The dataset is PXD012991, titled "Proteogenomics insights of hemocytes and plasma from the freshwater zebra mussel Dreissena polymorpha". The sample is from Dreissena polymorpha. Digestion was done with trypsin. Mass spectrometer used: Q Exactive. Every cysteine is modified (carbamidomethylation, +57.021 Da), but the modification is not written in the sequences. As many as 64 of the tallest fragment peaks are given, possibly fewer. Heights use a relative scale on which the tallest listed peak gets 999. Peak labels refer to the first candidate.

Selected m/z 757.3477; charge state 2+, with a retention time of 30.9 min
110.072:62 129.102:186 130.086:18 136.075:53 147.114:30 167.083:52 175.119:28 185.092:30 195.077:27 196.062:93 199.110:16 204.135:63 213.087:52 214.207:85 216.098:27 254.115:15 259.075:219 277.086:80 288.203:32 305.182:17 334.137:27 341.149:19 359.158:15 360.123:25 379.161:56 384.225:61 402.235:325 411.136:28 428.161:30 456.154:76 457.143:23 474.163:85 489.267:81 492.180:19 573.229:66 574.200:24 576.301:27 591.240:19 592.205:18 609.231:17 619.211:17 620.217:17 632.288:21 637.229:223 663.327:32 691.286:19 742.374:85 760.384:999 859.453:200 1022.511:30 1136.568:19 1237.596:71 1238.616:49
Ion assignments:
m/z 147.114: y1 +K
m/z 204.135: y2 +G
m/z 305.182: y3 +T
m/z 402.235: y4 +P
m/z 489.267: y5 +S
m/z 576.301: y6 +S
m/z 663.327: y7 +S
m/z 760.384: y8 +P
m/z 859.453: y9 +V
m/z 1022.511: y10 +Y
m/z 1136.568: y11 +N
m/z 1237.596: y12 +T
m/z 277.086: b2 +EM(ox)
m/z 492.180: b4 +TN
m/z 129.102: y1-18
m/z 130.086: y1-17
m/z 384.225: y4-18
m/z 742.374: y8-18
m/z 213.087: b2-64
m/z 259.075: b2-18
m/z 360.123: b3-18
m/z 474.163: b4-18
m/z 591.240: b5-64
m/z 637.229: b5-18
m/z 167.083: internal-PS-18
m/z 185.092: internal-PS
m/z 199.110: internal-PT
m/z 216.098: internal-TN
m/z 359.158: internal-PSSS
m/z 379.161: internal-TNY
m/z 136.075: imm Y
Proposed sequence: EM(ox)TNYVPSSSPTGK 0.99
Modifications: oxidation on M2
Monoisotopic mass: 1512.6766 Da
Intensity explained: 80%
Cleavages seen: 12 of 13
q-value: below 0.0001
From protein: HMG box domain-containing protein (DPMN_112028, A0A9D4QPJ6)
Protein positions: 73-86
Measured neutral mass: 1512.681 Da